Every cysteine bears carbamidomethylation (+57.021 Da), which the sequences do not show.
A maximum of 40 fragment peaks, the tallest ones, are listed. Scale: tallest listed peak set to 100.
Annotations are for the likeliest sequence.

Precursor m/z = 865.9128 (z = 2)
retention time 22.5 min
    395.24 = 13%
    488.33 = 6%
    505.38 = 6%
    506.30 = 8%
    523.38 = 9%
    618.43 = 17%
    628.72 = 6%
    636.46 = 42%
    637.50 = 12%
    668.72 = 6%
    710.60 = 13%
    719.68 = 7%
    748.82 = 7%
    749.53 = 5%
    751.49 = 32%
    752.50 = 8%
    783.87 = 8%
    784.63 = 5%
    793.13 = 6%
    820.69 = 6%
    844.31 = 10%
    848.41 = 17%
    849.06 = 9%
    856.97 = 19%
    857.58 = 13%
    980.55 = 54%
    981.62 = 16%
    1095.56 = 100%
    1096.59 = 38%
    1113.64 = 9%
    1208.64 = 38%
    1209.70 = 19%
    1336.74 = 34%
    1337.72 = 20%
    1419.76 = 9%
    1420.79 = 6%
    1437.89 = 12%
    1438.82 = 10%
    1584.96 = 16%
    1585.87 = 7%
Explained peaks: 395.24 y_3, 523.38 y_4, 636.46 y_5, 751.49 y_6, 1113.64 y_9, 748.82 y_13(2+), 618.43 b_6, 980.55 b_9, 1095.56 b_10, 1208.64 b_11, 1336.74 b_12, 1437.89 b_13, 1584.96 b_14, 793.13 b_14(2+), 505.38 y_4-18, 506.30 y_4-17, 1419.76 b_13-18, 710.60 b_13-18(2+), 848.41 b_8-17 or y_7-18, 856.97 precursor-18(2+), 637.50 y_5+i, 752.50 y_6+i, 981.62 b_9+i, 1096.59 b_10+i, 1209.70 b_11+i, 1337.72 b_12+i, 1438.82 b_13+i, 1585.87 b_14+i
Possible peptides:
#1 YAGAVRSCDDIQTFK | 99%
Elemental formula: C74H115N21O25S; Mass error: +1.0 ppm; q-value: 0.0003; Protein match: Glutamine synthetase (glnA, P12425); Species: Bacillus subtilis; Order not shown by the fragments: Y1-A2, G3-R6, S7-D9

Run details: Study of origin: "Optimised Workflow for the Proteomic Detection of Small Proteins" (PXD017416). Sample organism: Bacillus subtilis subsp. subtilis str. 168. It compares small protein enrichment on small-pore solid phase material, alternative proteases to trypsin (Lys-C, Arg-C, chymotrypsin) and a proteogenomic search database, and applies the protocol to cells grown under 14 conditions. The sample: strain: 168 trp+; material: cells (intracellular proteins); extract: Lys-C digest; method: LTQ Orbitrap Elite, CID. Digest: trypsin. The technique used to fragment the peptides was CID. Fragments were measured at unit resolution, so match them within 0.5 m/z.